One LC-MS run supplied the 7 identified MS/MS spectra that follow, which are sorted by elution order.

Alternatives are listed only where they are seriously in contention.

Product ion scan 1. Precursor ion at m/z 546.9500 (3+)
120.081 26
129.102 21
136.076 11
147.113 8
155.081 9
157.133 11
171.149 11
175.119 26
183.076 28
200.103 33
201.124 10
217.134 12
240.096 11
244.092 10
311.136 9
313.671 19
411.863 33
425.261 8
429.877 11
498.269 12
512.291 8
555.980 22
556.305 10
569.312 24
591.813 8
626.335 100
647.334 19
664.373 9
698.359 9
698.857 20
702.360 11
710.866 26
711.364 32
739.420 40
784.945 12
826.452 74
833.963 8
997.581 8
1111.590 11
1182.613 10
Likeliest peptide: AQQQADGLSLGGSHLR isolated at M+1
Confidence in the match: fairly confident, 90%
Stretches of unproven order: A1-Q2, D6-L8, H14-L15
What each peak is: 175.12 -> y1 | 183.08 -> b2-NH3 | 200.10 -> b2 | 201.12 -> internal-LS | 244.09 -> internal-ADG | 311.14 -> b3-NH3 | 313.67 -> y6++ | 425.26 -> y3 | 512.29 -> y4 | 569.31 -> y5 | 591.81 -> y12++ | 626.34 -> y6 | 647.33 -> y13-NH3++ | 710.87 -> y14-H2O++ | 711.36 -> y14-NH3++ | 739.42 -> y7 | 826.45 -> y8 | 1111.59 -> y11 | 1182.61 -> y12

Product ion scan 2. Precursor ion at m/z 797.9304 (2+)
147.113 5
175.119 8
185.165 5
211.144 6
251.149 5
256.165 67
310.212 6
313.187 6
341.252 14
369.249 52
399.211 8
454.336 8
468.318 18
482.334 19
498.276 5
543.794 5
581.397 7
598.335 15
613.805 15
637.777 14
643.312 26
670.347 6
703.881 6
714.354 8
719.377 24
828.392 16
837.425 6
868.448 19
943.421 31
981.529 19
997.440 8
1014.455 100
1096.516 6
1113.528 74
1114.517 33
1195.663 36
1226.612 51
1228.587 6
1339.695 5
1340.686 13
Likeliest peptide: AALILVADNAGGSHASK
Confidence in the match: confident, 99%
Stretches of unproven order: A1-L3, G11-S16
What each peak is: 147.11 -> y1 | 256.17 -> b3 | 341.25 -> a4 | 369.25 -> b4 | 454.34 -> a5 | 482.33 -> b5 | 581.40 -> b6 | 613.81 -> y13++ | 643.31 -> y7 | 670.35 -> y14++ | 714.35 -> y8 | 828.39 -> y9 | 943.42 -> y10 | 997.44 -> y11-NH3 | 1014.46 -> y11 | 1113.53 -> y12 | 1226.61 -> y13 | 1339.70 -> y14

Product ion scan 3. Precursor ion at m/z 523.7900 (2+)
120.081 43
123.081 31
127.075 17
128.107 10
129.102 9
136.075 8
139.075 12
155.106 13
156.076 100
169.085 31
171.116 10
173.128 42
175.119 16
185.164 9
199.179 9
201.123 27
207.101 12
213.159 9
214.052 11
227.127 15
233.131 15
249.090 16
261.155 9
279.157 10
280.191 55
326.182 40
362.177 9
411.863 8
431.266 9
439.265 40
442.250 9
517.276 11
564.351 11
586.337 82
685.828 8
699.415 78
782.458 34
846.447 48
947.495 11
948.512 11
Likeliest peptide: VTM[+15.9949]LFLGLH
Confidence in the match: confident, 99%
Stretches of unproven order: G7-L8
What each peak is: 120.08 -> immonium F | 156.08 -> y1 | 173.13 -> a2 | 201.12 -> b2 | 249.09 -> internal-TM[+15.9949] | 326.18 -> y3 | 431.27 -> internal-LFLG | 439.27 -> y4 | 586.34 -> y5 | 699.42 -> y6 | 782.46 -> y7-CH4SO | 846.45 -> y7 | 947.50 -> y8

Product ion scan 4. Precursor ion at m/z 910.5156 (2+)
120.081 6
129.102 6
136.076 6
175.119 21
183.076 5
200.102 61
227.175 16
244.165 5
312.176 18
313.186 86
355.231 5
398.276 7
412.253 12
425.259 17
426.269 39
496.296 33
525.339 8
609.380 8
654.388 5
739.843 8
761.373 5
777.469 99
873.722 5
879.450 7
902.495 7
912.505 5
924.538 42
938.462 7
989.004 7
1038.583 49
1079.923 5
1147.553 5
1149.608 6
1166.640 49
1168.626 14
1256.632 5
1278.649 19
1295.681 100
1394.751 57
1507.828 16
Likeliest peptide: AQLLVEQNFPAIAIHR
Confidence in the match: confident, 99%
Stretches of unproven order: A1-Q2, P10-A11
What each peak is: 120.08 -> immonium F | 175.12 -> y1 | 183.08 -> b2-NH3 | 200.10 -> b2 | 227.18 -> internal-LL | 312.18 -> y2 | 313.19 -> b3 | 355.23 -> internal-QLL | 398.28 -> a4 | 425.26 -> y3 | 426.27 -> b4 | 496.30 -> y4 | 525.34 -> b5 | 609.38 -> y5 | 654.39 -> b6 | 777.47 -> y7 | 879.45 -> b8-NH3 | 924.54 -> y8 | 1038.58 -> y9 | 1149.61 -> y10-NH3 | 1166.64 -> y10 | 1278.65 -> y11-NH3 | 1295.68 -> y11 | 1394.75 -> y12 | 1507.83 -> y13

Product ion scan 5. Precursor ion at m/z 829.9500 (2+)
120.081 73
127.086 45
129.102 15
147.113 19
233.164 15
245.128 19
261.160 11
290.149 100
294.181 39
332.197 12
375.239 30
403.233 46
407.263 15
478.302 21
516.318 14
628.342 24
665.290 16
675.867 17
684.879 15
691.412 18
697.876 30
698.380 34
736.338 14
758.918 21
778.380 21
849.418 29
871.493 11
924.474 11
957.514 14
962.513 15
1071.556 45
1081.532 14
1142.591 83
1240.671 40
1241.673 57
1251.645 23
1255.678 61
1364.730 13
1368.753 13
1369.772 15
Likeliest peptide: AAFILANEHNVALFK isolated at M+1
Confidence in the match: fairly confident, 90%
Stretches of unproven order: A1-F3, E8-H9
What each peak is: 120.08 -> immonium F | 129.10 -> y1-H2O | 147.11 -> y1 | 233.16 -> internal-FI-CO | 261.16 -> internal-FI | 290.15 -> b3 | 294.18 -> y2 | 332.20 -> internal-AFI | 375.24 -> a4 | 403.23 -> b4 | 407.26 -> y3 | 478.30 -> y4 | 516.32 -> b5 | 628.34 -> y11++ | 684.88 -> y12++ | 691.41 -> y6 | 957.51 -> y8 | 1071.56 -> y9 | 1081.53 -> b10 | 1142.59 -> y10 | 1251.65 -> b12 | 1255.68 -> y11 | 1364.73 -> b13 | 1368.75 -> y12

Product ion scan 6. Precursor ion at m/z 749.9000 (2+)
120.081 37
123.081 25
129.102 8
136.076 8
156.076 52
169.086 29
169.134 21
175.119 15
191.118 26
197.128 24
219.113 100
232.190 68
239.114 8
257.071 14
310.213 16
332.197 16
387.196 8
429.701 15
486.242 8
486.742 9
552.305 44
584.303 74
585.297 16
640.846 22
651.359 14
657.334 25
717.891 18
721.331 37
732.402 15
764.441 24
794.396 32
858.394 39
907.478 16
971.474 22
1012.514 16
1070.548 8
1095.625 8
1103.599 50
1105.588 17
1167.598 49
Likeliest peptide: FALPVLHGFITM[+15.9949]H
Confidence in the match: confident, 99%
Stretches of unproven order: F1-A2, G8-I10, T11-M12
What each peak is: 120.08 -> immonium F | 156.08 -> y1 | 169.13 -> internal-PV-CO | 191.12 -> a2 | 197.13 -> internal-PV | 219.11 -> b2 | 239.11 -> y2-CH4SO | 310.21 -> internal-LPV | 332.20 -> b3 | 429.70 -> y7++ | 486.24 -> y8++ | 486.74 -> y8++ M+1 | 552.31 -> y10-CH4SO++ | 584.30 -> y10++ | 640.85 -> y11++ | 651.36 -> internal-PVLHGF | 657.33 -> y6-CH4SO | 721.33 -> y6 | 794.40 -> y7-CH4SO | 858.39 -> y7 | 907.48 -> y8-CH4SO | 971.47 -> y8 | 1070.55 -> y9 | 1095.63 -> b10 | 1103.60 -> y10-CH4SO | 1167.60 -> y10

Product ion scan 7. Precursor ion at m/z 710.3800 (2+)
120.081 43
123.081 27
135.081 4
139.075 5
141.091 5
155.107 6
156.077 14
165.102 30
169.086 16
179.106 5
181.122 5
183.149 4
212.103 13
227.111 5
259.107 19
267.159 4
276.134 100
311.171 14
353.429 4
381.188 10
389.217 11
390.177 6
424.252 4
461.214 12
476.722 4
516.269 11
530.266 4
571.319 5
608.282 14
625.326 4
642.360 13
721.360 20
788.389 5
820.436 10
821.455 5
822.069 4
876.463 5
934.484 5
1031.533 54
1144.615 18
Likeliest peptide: FQLPNVLFAYAH
Confidence in the match: fairly confident, 90%
Stretches of unproven order: F1-Q2
What each peak is: 120.08 -> immonium F | 156.08 -> y1 | 212.10 -> internal-PN | 227.11 -> y2 | 259.11 -> b2-NH3 | 276.13 -> b2 | 311.17 -> internal-PNV | 389.22 -> b3 | 390.18 -> y3 | 461.21 -> y4 | 516.27 -> y9++ | 608.28 -> y5 | 642.36 -> internal-PNVLFA | 721.36 -> y6 | 820.44 -> y7 | 934.48 -> y8 | 1031.53 -> y9 | 1144.62 -> y10

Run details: The sample material stems from Homo sapiens. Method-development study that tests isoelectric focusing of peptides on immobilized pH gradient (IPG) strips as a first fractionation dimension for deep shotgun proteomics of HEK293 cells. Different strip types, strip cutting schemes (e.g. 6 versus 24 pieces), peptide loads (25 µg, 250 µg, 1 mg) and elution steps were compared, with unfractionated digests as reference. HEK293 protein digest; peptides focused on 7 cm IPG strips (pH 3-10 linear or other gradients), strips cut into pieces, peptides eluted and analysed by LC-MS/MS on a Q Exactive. Sample details: run type: fraction series; strain: HEK293; material: cells; fraction: 16. Fragmented by HCD.